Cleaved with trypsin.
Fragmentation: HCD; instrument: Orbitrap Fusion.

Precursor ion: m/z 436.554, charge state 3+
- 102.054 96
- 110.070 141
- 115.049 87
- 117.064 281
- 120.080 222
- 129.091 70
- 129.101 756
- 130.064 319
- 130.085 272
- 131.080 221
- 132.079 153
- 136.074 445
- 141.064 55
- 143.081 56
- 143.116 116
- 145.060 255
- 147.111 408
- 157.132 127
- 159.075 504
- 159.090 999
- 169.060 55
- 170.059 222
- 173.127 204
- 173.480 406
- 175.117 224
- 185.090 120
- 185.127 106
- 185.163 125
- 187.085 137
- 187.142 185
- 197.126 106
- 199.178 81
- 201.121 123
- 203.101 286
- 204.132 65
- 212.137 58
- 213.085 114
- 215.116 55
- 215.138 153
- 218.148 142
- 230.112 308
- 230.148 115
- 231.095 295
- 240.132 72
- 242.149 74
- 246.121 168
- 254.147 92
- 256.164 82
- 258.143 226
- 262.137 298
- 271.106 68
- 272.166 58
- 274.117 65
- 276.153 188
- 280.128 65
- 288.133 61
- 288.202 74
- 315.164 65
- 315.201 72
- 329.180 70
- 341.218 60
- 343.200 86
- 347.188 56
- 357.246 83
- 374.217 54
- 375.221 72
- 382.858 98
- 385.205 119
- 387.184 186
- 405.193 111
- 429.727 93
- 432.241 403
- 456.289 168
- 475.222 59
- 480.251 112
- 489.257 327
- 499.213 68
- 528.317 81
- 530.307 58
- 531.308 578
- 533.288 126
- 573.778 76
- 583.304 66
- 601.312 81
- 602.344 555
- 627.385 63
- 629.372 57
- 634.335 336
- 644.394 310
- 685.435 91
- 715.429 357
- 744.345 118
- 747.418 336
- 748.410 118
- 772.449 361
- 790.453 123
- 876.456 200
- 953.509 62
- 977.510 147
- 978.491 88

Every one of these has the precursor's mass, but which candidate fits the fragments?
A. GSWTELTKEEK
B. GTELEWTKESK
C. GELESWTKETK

A
How many b and y ions does each candidate match? 12 for A, 2 for B and 1 for C.

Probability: 99%
Marked peaks: 102.054 immonium E, 117.064 a2, 129.101 y1-H2O, 130.085 y1-NH3, 145.060 b2, 147.111 y1, 159.090 immonium W, 203.101 y3^2, 258.143 y2-H2O, 276.153 y2, 374.217 y6^2, 387.184 y3-H2O, 405.193 y3, 429.727 y7-H2O^2, 480.251 y8-H2O^2, 489.257 y8^2, 533.288 y4, 573.778 y9-NH3^2, 634.335 y5, 747.418 y6, 876.456 y7, 977.510 y8
Likely also present: ASIAALEAK, 2+, precursor 437.26. Ions: 159.075 b2, 218.148 y2, 347.188 y3, 531.308 y5, 602.344 y6, 715.429 y7